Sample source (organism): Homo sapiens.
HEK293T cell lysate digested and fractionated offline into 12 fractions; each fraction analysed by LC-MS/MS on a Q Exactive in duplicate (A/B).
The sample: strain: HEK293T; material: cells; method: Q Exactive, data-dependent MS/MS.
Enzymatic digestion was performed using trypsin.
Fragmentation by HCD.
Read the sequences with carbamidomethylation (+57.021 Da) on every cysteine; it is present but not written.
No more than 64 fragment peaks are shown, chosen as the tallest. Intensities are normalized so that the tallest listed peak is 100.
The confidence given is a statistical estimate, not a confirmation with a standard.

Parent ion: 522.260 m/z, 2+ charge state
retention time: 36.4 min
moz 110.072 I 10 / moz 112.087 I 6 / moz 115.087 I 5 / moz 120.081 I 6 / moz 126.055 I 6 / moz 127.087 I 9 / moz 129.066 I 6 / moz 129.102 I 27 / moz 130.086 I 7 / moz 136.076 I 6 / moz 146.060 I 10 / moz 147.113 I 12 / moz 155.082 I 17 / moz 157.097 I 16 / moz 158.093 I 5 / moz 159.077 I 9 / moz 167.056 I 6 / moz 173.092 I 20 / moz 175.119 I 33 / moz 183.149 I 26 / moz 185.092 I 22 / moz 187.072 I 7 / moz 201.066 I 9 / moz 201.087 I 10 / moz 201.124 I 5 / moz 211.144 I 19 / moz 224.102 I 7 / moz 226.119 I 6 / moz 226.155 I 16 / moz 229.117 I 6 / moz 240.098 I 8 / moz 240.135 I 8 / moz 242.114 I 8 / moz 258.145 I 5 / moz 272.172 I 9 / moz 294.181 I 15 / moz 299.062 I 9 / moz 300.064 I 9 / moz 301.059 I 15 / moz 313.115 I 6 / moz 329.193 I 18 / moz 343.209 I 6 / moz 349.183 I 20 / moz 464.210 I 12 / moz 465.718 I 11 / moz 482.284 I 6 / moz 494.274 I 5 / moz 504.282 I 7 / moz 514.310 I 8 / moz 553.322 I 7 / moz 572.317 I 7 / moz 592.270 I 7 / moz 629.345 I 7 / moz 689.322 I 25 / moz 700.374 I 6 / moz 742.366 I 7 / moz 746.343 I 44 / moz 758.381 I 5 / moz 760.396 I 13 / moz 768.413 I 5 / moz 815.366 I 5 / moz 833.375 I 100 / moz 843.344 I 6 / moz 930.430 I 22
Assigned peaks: 175.119 = y1 +R, 349.183 = y3 +SS, 464.210 = y4 +D, 592.270 = y5 +Q, 689.322 = y6 +P, 746.343 = y7 +G, 833.375 = y8 +S, 930.430 = y9 +P, 465.718 = y9++, 211.144 = b2 +LP, 158.093 = y1-NH3, 815.366 = y8-H2O, 183.149 = a2, 127.087 = GP-CO internal, 155.082 = GP internal, 157.097 = PS-CO internal, 185.092 = PS internal, 224.102 = PSG-H2O internal, 226.119 = PQ internal, 242.114 = PSG internal, 112.087 = Imm-R-NH3
Proposed peptide: LPSGPQDSSR [99%]
Modified residues: none
Chemical formula: C42H70N14O17
Theoretical neutral mass: 1042.5043 Da
Intensity explained: 52%
Cleavages seen: 8 of 9
Organism: Homo sapiens
Neutral mass: 1042.505 Da
Stretches of unproven order: none